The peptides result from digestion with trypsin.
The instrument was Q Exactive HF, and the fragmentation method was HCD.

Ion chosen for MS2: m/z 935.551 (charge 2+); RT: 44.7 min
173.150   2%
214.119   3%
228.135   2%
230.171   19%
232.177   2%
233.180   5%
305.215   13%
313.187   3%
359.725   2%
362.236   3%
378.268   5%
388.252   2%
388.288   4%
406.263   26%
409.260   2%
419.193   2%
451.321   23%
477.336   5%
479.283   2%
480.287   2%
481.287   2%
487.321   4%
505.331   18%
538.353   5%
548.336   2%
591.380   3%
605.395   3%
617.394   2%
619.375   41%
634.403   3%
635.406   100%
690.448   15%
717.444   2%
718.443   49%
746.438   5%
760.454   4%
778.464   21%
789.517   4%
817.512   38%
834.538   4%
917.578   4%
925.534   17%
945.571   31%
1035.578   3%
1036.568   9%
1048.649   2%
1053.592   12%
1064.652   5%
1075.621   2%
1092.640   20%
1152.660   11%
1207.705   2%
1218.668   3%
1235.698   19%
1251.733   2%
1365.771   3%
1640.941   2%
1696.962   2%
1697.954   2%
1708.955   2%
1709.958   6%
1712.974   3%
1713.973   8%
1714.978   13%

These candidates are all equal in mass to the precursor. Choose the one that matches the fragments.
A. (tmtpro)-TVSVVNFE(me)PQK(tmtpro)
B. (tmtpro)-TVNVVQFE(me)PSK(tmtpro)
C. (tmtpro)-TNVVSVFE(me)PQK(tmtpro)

B ((tmtpro)-TVNVVQFE(me)PSK(tmtpro)).

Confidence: 90%
Peak labels: 214.119 is int. VN; 228.135 is int. VQ; 305.215 is cleaved tag; 313.187 is int. VNV; 378.268 is a1; 406.263 is b1; 419.193 is int. QFE(me); 451.321 is y1; 477.336 is a2; 487.321 is b2-H2O; 505.331 is b2; 538.353 is y2; 591.380 is a3; 617.394 is y3-H2O; 619.375 is b3; 635.406 is y3; 690.448 is a4; 718.443 is b4; 760.454 is y4-H2O; 778.464 is y4; 789.517 is a5; 817.512 is b5; 917.578 is a6; 925.534 is y5; 945.571 is b6; 1035.578 is y6-H2O; 1036.568 is y6-NH3; 1053.592 is y6; 1075.621 is b7-NH3; 1092.640 is b7; 1152.660 is y7; 1207.705 is a8; 1218.668 is b8-NH3; 1235.698 is b8; 1251.733 is y8; 1365.771 is y9